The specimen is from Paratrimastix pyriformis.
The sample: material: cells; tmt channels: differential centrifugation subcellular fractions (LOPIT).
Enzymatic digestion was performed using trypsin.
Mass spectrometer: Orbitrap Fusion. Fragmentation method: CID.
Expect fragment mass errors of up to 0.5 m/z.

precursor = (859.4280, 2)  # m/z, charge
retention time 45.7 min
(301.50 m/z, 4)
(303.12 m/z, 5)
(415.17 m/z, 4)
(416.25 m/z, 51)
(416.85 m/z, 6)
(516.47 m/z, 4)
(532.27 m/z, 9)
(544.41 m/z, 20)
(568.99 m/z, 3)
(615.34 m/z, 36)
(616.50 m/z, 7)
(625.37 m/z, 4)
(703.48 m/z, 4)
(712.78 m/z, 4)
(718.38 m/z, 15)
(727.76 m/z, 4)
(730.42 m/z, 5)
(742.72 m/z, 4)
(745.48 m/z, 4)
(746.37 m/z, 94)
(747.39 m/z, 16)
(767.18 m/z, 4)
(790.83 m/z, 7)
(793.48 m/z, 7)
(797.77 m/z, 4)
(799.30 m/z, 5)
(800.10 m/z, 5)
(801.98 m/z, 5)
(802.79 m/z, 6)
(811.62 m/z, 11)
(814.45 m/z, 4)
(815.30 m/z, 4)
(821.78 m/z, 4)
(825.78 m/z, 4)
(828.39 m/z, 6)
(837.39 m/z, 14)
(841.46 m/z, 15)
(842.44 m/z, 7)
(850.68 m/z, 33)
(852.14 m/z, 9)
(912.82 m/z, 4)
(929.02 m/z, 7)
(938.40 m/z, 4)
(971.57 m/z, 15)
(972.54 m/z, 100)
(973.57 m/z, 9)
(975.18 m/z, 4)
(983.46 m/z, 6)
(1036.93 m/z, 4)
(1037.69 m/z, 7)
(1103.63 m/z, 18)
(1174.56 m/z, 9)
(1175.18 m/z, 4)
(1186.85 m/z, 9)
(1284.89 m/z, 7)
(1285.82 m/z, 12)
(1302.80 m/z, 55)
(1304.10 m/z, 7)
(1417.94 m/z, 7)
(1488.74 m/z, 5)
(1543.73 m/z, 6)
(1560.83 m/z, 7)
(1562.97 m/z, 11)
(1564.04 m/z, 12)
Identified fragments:
- y2+ +QR, 303.12
- y4+ +TQ, 532.27
- y6+ +SQ, 747.39
- y8+ +PQ, 972.54
- y9+ +M, 1103.63
- y10+ +A, 1174.56
- y11+ +Q, 1302.80
- b2+ +(+229.16)-AD, 416.25
- b3+ +Q, 544.41
- b4+ +A, 615.34
- b5+ +M, 746.37
- b7+ +PQ, 971.57
- b12+, 1543.73
- y6-NH3+, 730.42
- a3+, 516.47
- a5+, 718.38
- precursor-H2O++, 850.68
- b4+ 13C, 616.50
- y8+ 13C, 973.57
Possible sequences:
1. (+229.16)-ADQAMPQSQTQQR 0.99
Theoretical neutral mass: 1716.8416 Da
Backbone bonds with an ion: 8 of 12
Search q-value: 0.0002
Source protein: Ribosome biogenesis protein NSA1 (PAPYR_8257, A0ABQ8UCK6)
Position in protein: 444-456